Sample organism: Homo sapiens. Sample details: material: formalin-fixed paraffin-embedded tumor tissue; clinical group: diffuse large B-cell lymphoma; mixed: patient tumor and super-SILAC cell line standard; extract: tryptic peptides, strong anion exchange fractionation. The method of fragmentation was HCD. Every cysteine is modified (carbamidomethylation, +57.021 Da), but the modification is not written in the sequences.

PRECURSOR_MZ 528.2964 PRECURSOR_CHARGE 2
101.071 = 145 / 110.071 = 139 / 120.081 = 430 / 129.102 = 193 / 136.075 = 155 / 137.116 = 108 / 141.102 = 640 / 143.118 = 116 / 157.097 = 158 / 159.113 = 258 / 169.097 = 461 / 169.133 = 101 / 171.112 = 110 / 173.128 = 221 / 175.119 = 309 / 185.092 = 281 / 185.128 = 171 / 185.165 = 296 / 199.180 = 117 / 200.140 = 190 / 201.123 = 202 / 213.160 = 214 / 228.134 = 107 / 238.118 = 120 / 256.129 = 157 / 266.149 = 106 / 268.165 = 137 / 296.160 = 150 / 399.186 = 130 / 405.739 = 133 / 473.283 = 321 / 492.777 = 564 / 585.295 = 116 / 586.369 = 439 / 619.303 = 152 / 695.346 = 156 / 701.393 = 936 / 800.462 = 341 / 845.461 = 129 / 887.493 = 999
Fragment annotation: 175.119 (y1), 473.283 (y4), 586.369 (y5), 701.393 (y6), 800.462 (y7), 887.493 (y8), 492.777 (y9 2+), 169.097 (b2), 256.129 (b3), 238.118 (b3-H2O), 141.102 (a2), 228.134 (a3), 157.097 (PS-CO internal), 185.092 (PS internal), 185.128 (IA internal), 399.186 (PSVD internal)
Best match: APSVDIANIR
Certainty: 99%
Also possible: -
Monoisotopic mass: 1054.5771 Da
Bond coverage: 7 of 9
Source protein: Transketolase (TKT, P29401)
Location: 293-302
Order not fixed by the main ion series: A7-I9